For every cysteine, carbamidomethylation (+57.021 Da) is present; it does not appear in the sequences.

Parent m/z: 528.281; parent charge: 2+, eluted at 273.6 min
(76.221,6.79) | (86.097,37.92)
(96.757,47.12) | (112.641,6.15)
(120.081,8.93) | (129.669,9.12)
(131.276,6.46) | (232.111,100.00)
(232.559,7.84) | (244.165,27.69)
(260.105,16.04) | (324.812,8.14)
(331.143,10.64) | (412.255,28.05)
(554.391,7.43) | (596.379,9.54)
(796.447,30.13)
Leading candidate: CVAEALPAPK
Confidence: 99%
Modified residues: only the fixed ones
Chemical formula: C46H78N12O14S
Calculated mass: 1054.5481 Da
Explained intensity: 71%
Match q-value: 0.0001
Protein match: Ig-like domain-containing protein (TRIADDRAFT_55979, B3RTM6)
Precursor neutral mass: 1054.547 Da
What each peak is: 86.097: imm L/I, 232.111: a2, 244.165: y2, 260.105: b2, 331.143: b3, 412.255: y4, 596.379: y6, 796.447: y8

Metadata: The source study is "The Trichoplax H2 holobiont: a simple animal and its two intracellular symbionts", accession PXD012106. This one is from Trichoplax sp. H2. The digesting enzyme was trypsin. Recorded with HCD fragmentation (instrument: Q Exactive).